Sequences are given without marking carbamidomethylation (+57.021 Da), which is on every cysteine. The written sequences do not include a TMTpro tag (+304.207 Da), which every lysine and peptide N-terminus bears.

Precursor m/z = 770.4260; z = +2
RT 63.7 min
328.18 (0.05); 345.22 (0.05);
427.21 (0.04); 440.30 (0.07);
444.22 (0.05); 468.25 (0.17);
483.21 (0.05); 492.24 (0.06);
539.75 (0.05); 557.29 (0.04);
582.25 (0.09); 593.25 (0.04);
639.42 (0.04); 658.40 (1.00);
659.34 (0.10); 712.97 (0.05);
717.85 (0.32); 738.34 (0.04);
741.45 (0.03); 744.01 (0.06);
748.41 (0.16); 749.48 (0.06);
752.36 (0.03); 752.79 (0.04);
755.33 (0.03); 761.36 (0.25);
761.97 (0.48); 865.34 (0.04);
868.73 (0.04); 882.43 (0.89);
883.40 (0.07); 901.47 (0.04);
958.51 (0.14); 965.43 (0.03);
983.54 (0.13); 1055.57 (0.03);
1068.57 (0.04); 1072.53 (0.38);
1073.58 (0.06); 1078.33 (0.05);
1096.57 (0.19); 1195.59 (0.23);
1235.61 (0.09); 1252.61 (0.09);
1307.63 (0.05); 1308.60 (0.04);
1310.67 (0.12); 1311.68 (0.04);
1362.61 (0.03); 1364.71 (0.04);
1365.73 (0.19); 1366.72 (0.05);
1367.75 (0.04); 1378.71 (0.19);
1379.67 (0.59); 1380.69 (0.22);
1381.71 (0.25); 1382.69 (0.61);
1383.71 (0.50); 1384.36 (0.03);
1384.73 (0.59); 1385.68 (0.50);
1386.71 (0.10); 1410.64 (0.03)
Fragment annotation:
345.22: y3
444.22: y4
557.29: y5
658.40: y6
901.47: y8
958.51: y9
1072.53: y10
468.25: b1
582.25: b2
639.42: b3
882.43: b5
983.54: b6
1096.57: b7
1195.59: b8
1252.61: b9
1365.73: b10
328.18: y3-NH3
427.21: y4-NH3
755.33: y7-H2O
1055.57: y10-NH3
865.34: b5-NH3
965.43: b6-H2O
1235.61: b9-NH3
440.30: a1
1068.57: a7
761.36: precursor-H2O++
659.34: y6 iso1
1073.58: y10 iso1
1366.72: b10 iso1
Interpretation: YNGQDTIVGLR, 99%
Modified residues: only the fixed ones; Formula: C61[13C]7H111N17[15N]2O21; Calculated mass: 1538.8377 Da; Backbone bonds with an ion: 9 of 10; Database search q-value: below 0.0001; From protein: UPF0182 protein KY5_5326 (KY5_5326, A0A291QFT9); Residues: 415-425; Species: Streptomyces formicae; Residues the ladder does not order: Q4-D5

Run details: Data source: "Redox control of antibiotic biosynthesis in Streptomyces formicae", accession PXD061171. Organism: Streptomyces formicae. Sample details: material: whole-cell biomass; medium: SFM agar; time: 5 days growth. Protease for the digest: trypsin. Which instrument and fragmentation? Orbitrap Eclipse and CID. Low-resolution MS/MS; allow 0.5 m/z on fragment masses.